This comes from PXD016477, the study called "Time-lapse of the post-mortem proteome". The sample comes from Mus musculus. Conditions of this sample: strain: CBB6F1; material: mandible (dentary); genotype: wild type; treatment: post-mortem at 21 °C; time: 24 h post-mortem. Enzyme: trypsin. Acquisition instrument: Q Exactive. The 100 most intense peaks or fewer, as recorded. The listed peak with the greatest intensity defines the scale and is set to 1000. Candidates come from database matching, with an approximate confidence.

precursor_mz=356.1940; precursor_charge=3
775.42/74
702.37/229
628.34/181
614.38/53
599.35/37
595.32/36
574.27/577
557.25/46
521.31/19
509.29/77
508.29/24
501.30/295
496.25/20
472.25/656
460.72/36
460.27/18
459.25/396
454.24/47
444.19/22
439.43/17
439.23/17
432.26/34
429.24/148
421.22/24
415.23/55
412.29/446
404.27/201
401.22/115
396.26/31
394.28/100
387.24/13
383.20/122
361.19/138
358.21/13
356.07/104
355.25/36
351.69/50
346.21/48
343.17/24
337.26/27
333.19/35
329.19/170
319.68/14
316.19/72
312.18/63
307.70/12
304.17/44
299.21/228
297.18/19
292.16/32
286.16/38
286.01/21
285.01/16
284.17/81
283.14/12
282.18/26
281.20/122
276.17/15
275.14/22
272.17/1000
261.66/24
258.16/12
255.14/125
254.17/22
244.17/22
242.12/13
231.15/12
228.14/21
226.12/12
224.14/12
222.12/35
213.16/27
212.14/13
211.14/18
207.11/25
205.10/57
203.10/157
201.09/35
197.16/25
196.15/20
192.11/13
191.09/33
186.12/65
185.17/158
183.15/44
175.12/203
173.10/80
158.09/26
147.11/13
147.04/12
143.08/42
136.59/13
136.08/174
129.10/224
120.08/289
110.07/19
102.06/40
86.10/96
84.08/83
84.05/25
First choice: YKFGVAEPR
ID confidence: very high, 99%
Not ruled out: none
Formula: C50H75N13O13
Calculated monoisotopic mass: 1065.5607 Da
Mass error: -0.5 ppm
Cleavages seen: 7 of 8
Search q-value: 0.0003
Protein's organism: Mus musculus
Assignments: 84.05 imm E-H2O, 84.08 imm K-NH3, 102.06 imm E, 120.08 imm F, 136.08 imm Y, 136.59 y2++, 158.09 y1-NH3, 175.12 y1, 192.11 y3-H2O++, 255.14 y2-NH3, 272.17 y2, 275.14 b2-NH3, 292.16 b2, 304.17 int FGV, 333.19 int KFG, 383.20 y3-H2O, 401.22 y3, 421.22 b3-H2O, 432.26 int KFGV, 439.23 b3, 454.24 y4-H2O, 472.25 y4, 496.25 b4, 595.32 b5, 628.34 y6, 775.42 y7